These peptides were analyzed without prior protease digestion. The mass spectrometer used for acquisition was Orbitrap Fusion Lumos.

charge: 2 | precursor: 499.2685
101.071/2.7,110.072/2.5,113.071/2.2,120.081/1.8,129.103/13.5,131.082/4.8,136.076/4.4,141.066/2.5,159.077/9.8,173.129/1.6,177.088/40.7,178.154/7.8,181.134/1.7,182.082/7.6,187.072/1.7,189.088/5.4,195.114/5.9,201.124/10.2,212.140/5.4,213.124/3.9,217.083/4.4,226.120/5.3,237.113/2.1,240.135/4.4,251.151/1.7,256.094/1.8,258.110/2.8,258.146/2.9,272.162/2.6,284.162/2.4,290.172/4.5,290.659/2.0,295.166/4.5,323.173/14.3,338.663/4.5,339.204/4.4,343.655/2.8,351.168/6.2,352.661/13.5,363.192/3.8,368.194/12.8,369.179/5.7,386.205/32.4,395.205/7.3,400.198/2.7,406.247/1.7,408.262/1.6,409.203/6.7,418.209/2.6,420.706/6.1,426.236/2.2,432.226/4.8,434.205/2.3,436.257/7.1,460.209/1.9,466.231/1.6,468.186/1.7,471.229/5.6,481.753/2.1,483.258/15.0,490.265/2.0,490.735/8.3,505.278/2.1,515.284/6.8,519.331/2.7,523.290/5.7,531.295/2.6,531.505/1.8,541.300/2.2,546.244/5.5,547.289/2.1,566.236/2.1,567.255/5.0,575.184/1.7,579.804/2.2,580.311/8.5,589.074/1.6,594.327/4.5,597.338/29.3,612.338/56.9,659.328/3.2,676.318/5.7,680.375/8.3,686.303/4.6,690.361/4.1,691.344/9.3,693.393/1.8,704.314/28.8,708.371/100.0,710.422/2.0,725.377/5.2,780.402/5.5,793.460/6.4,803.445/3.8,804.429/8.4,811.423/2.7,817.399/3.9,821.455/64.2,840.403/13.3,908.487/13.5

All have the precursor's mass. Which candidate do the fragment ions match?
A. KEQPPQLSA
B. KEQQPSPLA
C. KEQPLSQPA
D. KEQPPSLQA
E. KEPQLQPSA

KEQPPQLSA, choice A. Match counts for b and y ions: 12 for A, 4 for B, 7 for C, 8 for D and 6 for E.

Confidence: confident, 99%
Matched peaks: y2 177.09 | y3 290.17 | y5 515.28 | y6 612.34 | b2 258.15 | b3 386.21 | b4 483.26 | b5 580.31 | b5²⁺ 290.66 | b6 708.37 | b7 821.46 | b8 908.49 | y2-H2O 159.08 | y3-H2O 272.16 | y6-H2O 594.33 | b2-H2O 240.14 | b3-H2O 368.19 | b3-NH3 369.18 | b4-NH3 466.23 | b6-H2O 690.36 | b6-NH3 691.34 | b7-H2O 803.45 | b7-NH3 804.43 | a6 680.38 | a7 793.46 | precursor-H2O²⁺ 490.27 | int(LS-CO) 173.13 | int(PP) 195.11 | int(LS) 201.12 | int(QP) 226.12 | int(EQ) 258.11 | int(QPP) 323.17 | int(PQL) 339.20 | int(PQLS) 426.24 | int(PPQL) 436.26 | int(PPQLS) 523.29 | imm Q 101.07